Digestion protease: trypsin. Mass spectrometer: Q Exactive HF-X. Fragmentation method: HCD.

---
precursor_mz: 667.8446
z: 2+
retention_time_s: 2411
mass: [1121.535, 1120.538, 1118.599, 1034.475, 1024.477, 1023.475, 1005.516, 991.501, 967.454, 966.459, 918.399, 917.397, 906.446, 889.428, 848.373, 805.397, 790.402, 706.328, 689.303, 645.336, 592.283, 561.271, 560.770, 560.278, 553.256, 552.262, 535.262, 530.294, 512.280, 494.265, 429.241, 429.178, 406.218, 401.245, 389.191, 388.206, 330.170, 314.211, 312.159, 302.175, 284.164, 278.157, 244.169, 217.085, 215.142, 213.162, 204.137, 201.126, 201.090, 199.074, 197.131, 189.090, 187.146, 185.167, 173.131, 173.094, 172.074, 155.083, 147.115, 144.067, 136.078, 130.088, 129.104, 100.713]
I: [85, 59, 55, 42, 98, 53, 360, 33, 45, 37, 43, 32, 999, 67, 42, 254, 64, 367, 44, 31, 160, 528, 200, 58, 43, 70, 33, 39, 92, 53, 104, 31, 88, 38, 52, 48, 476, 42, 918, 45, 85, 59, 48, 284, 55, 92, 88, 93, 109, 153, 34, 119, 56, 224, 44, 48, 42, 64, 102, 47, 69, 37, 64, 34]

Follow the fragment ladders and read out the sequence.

From precursor m/z 667.8446 and charge 2+, the neutral mass comes to 1333.675 Da.

y series, C-terminal residue first, counted from water plus a proton (19.018):
y1 147.115: +128.097 = K
y2 278.157: +131.042 = M
y3 406.218: +128.061 = Q
y4 535.262: +129.044 = E
y5 592.283: +57.021 = G
y6 706.328: +114.045 = N
y7 805.397: +99.069 = V
y8 906.446: +101.049 = T
y9 1005.516: +99.070 = V
y10 1118.599: +113.083 = L/I
How far from the last y ion to MH+? 216.08 = possibly C + L/I, or D + T, or E + S (order not shown)

b ladder as read from the N-terminus, with a proton (1.007) as the base:
b2 217.085: +216.078 = possibly C + L/I, or D + T, or E + S (order not shown)
b3 330.170: +113.085 = L/I
b4 429.241: +99.071 = V
b5 530.294: +101.053 = T

Together the steps give {216.078}LVTVNGEQMK, with each open stretch written as its mass. Leu and Ile weigh the same, so both are written L.

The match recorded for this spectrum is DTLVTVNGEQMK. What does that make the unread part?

DT accounts for the 216.078 gap (calc. 216.075).
The whole peptide comes to 1333.655 Da, against 1333.675 measured.

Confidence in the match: 0.99
Assignments:
y1 +K	147.115
y2 +M	278.157
y3 +Q	406.218
y4 +E	535.262
y5 +G	592.283
y6 +N	706.328
y7 +V	805.397
y8 +T	906.446
y9 +V	1005.516
y10 +L	1118.599
b2 +DT	217.085
b3 +L	330.170
b4 +V	429.241
b5 +T	530.294
y1-H2O	129.104
y1-NH3	130.088
y3-H2O	388.206
y3-NH3	389.191
y6-NH3	689.303
y8-NH3	889.428
b2-H2O	199.074
b3-H2O	312.159
b5-H2O	512.280
a2	189.090
a3	302.175
a4	401.245
int(NG)	172.074
int(VT-CO)	173.131
int(LV-CO)	185.167
int(TL-CO)	187.146
int(TL-H2O)	197.131
int(VT)	201.126
int(LV)	213.162
int(TL)	215.142
int(TLV)	314.211
int(NGEQ)	429.178